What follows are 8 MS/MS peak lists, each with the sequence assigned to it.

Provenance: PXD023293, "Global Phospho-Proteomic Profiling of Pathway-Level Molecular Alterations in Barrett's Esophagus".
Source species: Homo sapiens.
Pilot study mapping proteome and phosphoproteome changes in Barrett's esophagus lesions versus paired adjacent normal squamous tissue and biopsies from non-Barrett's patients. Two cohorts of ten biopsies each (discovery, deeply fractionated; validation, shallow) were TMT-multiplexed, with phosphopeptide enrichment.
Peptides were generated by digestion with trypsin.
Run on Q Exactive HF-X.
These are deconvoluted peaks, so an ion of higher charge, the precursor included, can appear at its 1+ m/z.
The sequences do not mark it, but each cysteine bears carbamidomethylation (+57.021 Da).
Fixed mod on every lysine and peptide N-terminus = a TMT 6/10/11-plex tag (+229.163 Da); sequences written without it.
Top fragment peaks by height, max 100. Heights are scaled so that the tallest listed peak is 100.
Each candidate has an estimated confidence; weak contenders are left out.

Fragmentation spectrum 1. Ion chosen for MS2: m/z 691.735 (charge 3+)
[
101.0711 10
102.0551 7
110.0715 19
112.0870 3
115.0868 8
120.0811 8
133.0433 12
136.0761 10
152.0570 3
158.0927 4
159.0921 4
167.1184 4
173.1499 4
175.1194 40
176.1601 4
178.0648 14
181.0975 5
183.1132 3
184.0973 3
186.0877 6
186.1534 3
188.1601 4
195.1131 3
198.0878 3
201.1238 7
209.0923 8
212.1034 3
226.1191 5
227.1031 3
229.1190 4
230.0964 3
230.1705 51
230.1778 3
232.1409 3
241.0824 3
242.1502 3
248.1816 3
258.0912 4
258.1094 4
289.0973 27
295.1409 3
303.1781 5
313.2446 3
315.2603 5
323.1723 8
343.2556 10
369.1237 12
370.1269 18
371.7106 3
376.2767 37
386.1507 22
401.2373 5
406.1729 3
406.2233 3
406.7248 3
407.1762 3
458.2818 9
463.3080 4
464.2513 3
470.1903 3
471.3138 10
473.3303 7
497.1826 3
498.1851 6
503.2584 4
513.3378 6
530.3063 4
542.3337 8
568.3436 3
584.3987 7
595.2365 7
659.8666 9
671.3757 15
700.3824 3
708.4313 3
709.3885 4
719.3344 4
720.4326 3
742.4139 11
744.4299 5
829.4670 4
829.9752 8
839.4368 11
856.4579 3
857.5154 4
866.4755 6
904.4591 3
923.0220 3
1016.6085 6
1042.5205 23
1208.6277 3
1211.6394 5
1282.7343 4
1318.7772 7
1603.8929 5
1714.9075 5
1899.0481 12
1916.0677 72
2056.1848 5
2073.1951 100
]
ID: LQLCLAEKENLQR
Confidence in the match: 0.90
Explained intensity: 32% | Cleavages seen: 10 of 12 | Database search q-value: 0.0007 | Protein match: Tax1-binding protein 1 (TAX1BP1, Q86VP1) | Organism: Homo sapiens | Measured neutral mass: 2072.183 Da
Peak labels: 101.0711 is Imm-Q; 102.0551 is Imm-E; 112.0870 is Imm-R-NH3; 133.0433 is Imm-C(cam); 158.0927 is y1-NH3+; 175.1194 is y1+; 230.1705 is intact tag; 303.1781 is y2+; 315.2603 is a1+; 343.2556 is b1+; 471.3138 is b2+; 530.3063 is y4+; 584.3987 is b3+; 744.4299 is b4+; 829.4670 is b10++; 857.5154 is b5+; 1016.6085 is y6+; 2073.1951 is precursor+

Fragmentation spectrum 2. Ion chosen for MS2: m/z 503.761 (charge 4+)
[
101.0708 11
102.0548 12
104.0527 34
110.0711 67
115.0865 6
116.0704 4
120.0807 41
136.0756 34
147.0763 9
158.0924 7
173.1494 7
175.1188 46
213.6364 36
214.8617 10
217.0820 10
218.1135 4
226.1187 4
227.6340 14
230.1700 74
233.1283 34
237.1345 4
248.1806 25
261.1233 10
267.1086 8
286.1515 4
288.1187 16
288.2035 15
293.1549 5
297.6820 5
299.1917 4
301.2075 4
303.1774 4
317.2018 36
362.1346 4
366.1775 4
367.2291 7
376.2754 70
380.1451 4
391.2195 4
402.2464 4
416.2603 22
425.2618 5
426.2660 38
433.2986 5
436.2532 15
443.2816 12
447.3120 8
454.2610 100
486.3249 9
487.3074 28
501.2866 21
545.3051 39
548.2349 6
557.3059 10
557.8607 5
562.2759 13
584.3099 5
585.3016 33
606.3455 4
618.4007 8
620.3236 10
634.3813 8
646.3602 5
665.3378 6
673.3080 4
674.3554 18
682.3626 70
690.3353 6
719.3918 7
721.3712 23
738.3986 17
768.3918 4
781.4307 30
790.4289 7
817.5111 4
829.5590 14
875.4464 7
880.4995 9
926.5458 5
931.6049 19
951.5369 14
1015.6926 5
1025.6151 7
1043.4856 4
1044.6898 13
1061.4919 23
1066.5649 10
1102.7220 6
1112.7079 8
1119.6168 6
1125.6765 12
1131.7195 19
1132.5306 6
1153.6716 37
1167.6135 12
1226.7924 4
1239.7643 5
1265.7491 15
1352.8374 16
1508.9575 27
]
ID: SHMPYTDAVVHEIQR
Confidence in the match: 0.99
Explained intensity: 51% | Cleavages seen: 12 of 14 | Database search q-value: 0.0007 | Measured neutral mass: 2011.015 Da
Peak labels: 101.0708 is Imm-Q; 102.0548 is Imm-E; 104.0527 is Imm-M; 110.0711 is Imm-H; 136.0756 is Imm-Y; 158.0924 is y1-NH3+; 175.1188 is y1+; 217.0820 is int TD; 227.6340 is b2++; 230.1700 is intact tag; 233.1283 is int PY-CO; 237.1345 is int VH; 261.1233 is int PY; 267.1086 is int HE; 286.1515 is y2-NH3+; 288.1187 is int TDA; 293.1549 is b3++; 303.1774 is y2+; 317.2018 is b1+; 362.1346 is int YTD-H2O; 366.1775 is int VHE; 380.1451 is int YTD; 391.2195 is y6++; 416.2603 is y3+; 426.2660 is a2+; 436.2532 is b2-H2O+; 454.2610 is b2+; 545.3051 is y4+; 548.2349 is int PYTDA; 557.3059 is a3+; 584.3099 is y10++; 585.3016 is b3+; 665.3378 is y5-NH3+; 781.4307 is y6+; 880.4995 is y7+; 951.5369 is y8+; 1043.4856 is b7-H2O+; 1061.4919 is b7+; 1066.5649 is y9+; 1132.5306 is b8+; 1167.6135 is y10+

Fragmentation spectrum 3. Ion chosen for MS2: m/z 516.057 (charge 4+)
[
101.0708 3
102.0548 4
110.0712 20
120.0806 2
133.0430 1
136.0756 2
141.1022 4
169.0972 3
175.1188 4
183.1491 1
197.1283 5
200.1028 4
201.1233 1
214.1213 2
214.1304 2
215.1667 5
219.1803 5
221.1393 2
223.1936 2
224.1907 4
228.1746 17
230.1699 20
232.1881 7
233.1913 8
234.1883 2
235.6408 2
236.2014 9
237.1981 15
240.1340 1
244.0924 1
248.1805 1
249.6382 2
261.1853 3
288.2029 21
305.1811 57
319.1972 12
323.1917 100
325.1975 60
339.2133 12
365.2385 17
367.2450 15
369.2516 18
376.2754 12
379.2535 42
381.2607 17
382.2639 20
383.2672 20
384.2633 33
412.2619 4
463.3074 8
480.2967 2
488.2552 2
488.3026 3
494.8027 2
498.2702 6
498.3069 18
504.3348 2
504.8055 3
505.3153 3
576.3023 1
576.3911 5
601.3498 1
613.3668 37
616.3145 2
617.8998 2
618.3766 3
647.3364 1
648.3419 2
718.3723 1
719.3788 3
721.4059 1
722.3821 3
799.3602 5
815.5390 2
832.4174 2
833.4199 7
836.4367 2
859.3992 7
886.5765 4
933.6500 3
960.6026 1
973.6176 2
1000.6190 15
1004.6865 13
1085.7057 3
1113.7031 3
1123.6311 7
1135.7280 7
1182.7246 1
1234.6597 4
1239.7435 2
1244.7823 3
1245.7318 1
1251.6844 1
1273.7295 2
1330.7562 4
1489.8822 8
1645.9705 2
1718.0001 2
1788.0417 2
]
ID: EKVANLCGINQK
Confidence in the match: 0.90
Explained intensity: 9% | Cleavages seen: 9 of 11 | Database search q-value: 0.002 | Protein match: Protein kinase C delta type (PRKCD, Q05655) | Organism: Homo sapiens | Measured neutral mass: 2060.199 Da
Peak labels: 101.0708 is Imm-Q; 102.0548 is Imm-E; 133.0430 is Imm-C(cam); 230.1699 is intact tag; 376.2754 is y1+; 504.3348 is y2+; 601.3498 is y3-NH3+; 618.3766 is y3+; 815.5390 is b3+; 886.5765 is b4+; 1000.6190 is b5+; 1085.7057 is a6+; 1113.7031 is b6+; 1245.7318 is a7+; 1273.7295 is b7+; 1330.7562 is b8+

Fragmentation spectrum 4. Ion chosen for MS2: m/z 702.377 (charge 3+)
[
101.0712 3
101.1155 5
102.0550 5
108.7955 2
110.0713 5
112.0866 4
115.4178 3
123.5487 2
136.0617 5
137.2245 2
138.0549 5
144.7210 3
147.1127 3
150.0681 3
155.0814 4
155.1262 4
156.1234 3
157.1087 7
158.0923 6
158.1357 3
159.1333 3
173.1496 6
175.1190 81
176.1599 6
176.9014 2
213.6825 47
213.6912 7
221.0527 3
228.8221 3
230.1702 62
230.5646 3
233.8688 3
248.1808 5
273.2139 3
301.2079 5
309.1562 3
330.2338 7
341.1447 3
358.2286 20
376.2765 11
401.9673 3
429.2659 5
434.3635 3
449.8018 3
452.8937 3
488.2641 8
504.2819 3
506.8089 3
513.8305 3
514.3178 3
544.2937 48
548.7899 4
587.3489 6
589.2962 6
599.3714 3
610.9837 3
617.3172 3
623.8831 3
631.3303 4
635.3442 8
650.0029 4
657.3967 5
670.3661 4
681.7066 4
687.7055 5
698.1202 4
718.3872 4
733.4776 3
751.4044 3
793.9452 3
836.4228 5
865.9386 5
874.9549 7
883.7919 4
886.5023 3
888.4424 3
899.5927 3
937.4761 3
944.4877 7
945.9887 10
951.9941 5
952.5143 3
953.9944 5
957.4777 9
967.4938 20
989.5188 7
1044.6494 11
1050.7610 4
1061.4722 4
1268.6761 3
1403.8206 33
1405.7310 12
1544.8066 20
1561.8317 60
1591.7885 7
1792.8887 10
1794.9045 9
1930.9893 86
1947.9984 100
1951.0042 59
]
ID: QADMQEEKNRIER
Confidence in the match: 0.99
Explained intensity: 43% | Cleavages seen: 6 of 12 | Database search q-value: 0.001 | Protein match: Puromycin-sensitive aminopeptidase (NPEPPS, P55786) | Organism: Homo sapiens | Measured neutral mass: 2104.109 Da
Peak labels: 101.0712 is Imm-Q; 102.0550 is Imm-E; 112.0866 is Imm-R-NH3; 157.1087 is y1-H2O+; 158.0923 is y1-NH3+; 175.1190 is y1+; 230.1702 is intact tag; 330.2338 is a1+; 358.2286 is b1+; 429.2659 is b2+; 514.3178 is y6-NH3++; 544.2937 is b3+; 587.3489 is y7++; 670.3661 is y5-NH3+; 836.4228 is b10-NH3++; 865.9386 is y12-NH3++; 1044.6494 is y6+; 1061.4722 is b7+; 1544.8066 is y10-NH3+; 1561.8317 is y10+; 1930.9893 is b12+

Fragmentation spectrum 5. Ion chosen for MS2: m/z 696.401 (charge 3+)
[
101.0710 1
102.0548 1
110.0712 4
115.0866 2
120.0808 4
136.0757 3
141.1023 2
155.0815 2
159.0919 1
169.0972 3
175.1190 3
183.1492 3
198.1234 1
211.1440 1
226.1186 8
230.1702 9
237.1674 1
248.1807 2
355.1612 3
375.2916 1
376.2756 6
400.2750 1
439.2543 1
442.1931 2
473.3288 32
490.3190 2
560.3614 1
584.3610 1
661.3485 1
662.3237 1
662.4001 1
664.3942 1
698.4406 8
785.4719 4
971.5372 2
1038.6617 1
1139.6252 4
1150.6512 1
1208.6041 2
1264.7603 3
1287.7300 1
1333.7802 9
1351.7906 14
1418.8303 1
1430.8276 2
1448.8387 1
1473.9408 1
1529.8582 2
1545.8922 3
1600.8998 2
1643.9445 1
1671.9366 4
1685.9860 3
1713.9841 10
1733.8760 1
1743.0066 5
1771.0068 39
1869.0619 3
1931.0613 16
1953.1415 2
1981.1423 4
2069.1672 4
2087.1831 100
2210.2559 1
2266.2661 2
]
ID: DANAKLSELEAALQR
Confidence in the match: 0.90
Explained intensity: 36% | Cleavages seen: 6 of 14 | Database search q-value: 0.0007 | Protein match: Keratin, type II cytoskeletal 8 (KRT8, P05787) | Organism: Homo sapiens | Measured neutral mass: 2086.181 Da
Peak labels: 101.0710 is Imm-Q; 102.0548 is Imm-E; 175.1190 is y1+; 230.1702 is intact tag; 1287.7300 is b8+; 1529.8582 is b10+; 1600.8998 is b11+; 1643.9445 is a12+; 1671.9366 is b12+; 1743.0066 is y14+; 2087.1831 is precursor+

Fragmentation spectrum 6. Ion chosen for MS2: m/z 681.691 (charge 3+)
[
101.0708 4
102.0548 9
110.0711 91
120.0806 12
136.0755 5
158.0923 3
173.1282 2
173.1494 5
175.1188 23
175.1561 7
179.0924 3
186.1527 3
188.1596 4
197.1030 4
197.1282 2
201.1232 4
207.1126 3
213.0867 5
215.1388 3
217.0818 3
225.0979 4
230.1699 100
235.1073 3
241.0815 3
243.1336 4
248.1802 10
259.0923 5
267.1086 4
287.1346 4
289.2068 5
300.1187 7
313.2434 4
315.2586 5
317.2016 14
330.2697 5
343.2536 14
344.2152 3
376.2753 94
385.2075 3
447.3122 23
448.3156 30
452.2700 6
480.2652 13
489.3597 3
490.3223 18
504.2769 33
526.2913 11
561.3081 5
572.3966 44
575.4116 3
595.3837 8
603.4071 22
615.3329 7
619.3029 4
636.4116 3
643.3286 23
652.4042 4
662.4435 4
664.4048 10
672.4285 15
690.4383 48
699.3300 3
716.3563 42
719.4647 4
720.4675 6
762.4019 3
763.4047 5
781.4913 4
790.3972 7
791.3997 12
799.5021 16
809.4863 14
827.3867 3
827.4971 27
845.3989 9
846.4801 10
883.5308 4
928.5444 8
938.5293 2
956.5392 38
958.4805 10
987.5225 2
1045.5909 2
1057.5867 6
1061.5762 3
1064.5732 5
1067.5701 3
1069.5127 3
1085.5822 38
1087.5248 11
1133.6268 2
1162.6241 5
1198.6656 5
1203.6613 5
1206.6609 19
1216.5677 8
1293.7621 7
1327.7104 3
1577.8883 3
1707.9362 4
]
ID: IFLSHEELEPDSIER
Confidence in the match: 0.99
Explained intensity: 60% | Cleavages seen: 12 of 14 | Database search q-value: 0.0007 | Protein match: Multidrug resistance-associated protein 1 (ABCC1, P33527) | Organism: Homo sapiens | Measured neutral mass: 2042.051 Da
Peak labels: 102.0548 is Imm-E; 110.0711 is Imm-H; 120.0806 is Imm-F; 158.0923 is y1-NH3+; 173.1282 is int LS-CO; 175.1188 is y1+; 197.1030 is int SH-CO; 201.1232 is int LS; 213.0867 is int PD; 215.1388 is int EL-CO; 225.0979 is int SH; 230.1699 is intact tag; 241.0815 is int EE-H2O; 243.1336 is int EL; 259.0923 is int EE; 267.1086 is int HE; 287.1346 is y2-NH3+; 300.1187 is int PDS; 315.2586 is a1+; 343.2536 is b1+; 490.3223 is b2+; 504.2769 is y4+; 575.4116 is a3+; 603.4071 is b3+; 619.3029 is y5+; 662.4435 is a4+; 672.4285 is b4-H2O+; 690.4383 is b4+; 699.3300 is y6-NH3+; 716.3563 is y6+; 799.5021 is a5+; 809.4863 is b5-H2O+; 827.3867 is y7-H2O+; 827.4971 is b5+; 845.3989 is y7+; 928.5444 is a6+; 938.5293 is b6-H2O+; 956.5392 is b6+; 958.4805 is y8+; 1057.5867 is a7+; 1067.5701 is b7-H2O+; 1069.5127 is y9-H2O+; 1085.5822 is b7+; 1087.5248 is y9+; 1198.6656 is b8+; 1216.5677 is y10+; 1327.7104 is b9+

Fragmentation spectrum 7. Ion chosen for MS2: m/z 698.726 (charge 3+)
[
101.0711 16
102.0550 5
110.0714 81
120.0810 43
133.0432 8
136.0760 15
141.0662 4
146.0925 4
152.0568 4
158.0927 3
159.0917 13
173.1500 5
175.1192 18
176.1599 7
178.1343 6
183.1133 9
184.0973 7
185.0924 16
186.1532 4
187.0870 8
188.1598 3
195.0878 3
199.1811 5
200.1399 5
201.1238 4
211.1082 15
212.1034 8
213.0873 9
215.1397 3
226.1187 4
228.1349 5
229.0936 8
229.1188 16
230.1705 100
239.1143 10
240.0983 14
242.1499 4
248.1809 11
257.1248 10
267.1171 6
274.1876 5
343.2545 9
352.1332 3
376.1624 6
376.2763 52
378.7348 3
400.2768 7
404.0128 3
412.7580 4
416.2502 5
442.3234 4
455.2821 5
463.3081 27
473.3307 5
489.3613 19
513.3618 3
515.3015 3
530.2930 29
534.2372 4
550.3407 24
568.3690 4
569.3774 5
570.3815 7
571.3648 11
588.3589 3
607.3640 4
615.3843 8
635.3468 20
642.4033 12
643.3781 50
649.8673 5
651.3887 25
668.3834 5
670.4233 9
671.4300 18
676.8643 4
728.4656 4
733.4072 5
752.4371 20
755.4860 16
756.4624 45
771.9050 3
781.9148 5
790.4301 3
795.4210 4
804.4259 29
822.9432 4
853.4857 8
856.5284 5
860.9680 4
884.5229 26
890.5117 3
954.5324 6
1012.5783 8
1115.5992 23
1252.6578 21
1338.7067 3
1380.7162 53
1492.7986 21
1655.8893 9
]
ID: WNLLQQQTTTTSSK
Confidence in the match: 0.99
Explained intensity: 38% | Cleavages seen: 13 of 13 | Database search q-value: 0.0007 | Protein match: Keratin, type II cytoskeletal 4 (KRT4, P19013) | Organism: Homo sapiens | Measured neutral mass: 2093.156 Da
Peak labels: 101.0711 is Imm-Q; 159.0917 is Imm-W; 230.1705 is intact tag; 376.2763 is y1+; 416.2502 is b1+; 463.3081 is y2+; 530.2930 is b2+; 550.3407 is y3+; 615.3843 is a3+; 643.3781 is b3+; 651.3887 is y4+; 728.4656 is a4+; 752.4371 is y5+; 756.4624 is b4+; 853.4857 is y6+; 856.5284 is a5+; 884.5229 is b5+; 954.5324 is y7+; 1012.5783 is b6+; 1338.7067 is y10+

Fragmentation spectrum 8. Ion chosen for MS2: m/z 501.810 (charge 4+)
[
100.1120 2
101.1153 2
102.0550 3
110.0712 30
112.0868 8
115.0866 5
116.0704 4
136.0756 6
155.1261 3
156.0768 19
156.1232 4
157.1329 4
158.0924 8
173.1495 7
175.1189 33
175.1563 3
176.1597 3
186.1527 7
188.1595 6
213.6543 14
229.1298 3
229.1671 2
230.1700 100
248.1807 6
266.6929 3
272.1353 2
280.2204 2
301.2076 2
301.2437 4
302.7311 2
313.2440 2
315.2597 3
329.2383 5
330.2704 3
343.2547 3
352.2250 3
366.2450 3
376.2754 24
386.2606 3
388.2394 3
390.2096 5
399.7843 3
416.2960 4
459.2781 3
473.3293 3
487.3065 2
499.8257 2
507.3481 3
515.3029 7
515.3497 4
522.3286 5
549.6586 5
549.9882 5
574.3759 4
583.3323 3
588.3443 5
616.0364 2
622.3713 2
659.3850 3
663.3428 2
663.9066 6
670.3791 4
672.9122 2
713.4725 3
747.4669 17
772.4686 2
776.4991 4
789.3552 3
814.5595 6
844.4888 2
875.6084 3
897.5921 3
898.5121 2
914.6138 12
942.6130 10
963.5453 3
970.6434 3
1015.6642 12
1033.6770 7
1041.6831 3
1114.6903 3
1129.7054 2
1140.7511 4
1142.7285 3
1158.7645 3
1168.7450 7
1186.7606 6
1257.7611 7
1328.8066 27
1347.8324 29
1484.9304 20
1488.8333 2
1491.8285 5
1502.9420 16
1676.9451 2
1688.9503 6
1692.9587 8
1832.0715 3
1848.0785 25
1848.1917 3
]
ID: LKNQVTDTNRK
Confidence in the match: 0.90
Explained intensity: 29% | Cleavages seen: 8 of 10 | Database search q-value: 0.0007 | Protein match: Exocyst complex component 6B (EXOC6B, Q9Y2D4) | Organism: Homo sapiens | Measured neutral mass: 2003.211 Da
Peak labels: 112.0868 is Imm-R-NH3; 230.1700 is intact tag; 266.6929 is y2++; 315.2597 is a1+; 343.2547 is b1+; 376.2754 is y1+; 515.3497 is y2-NH3+; 747.4669 is y4+; 814.5595 is b3+; 844.4888 is y5-H2O+; 914.6138 is a4+; 942.6130 is b4+; 963.5453 is y6+; 1041.6831 is b5+; 1142.7285 is b6+; 1257.7611 is b7+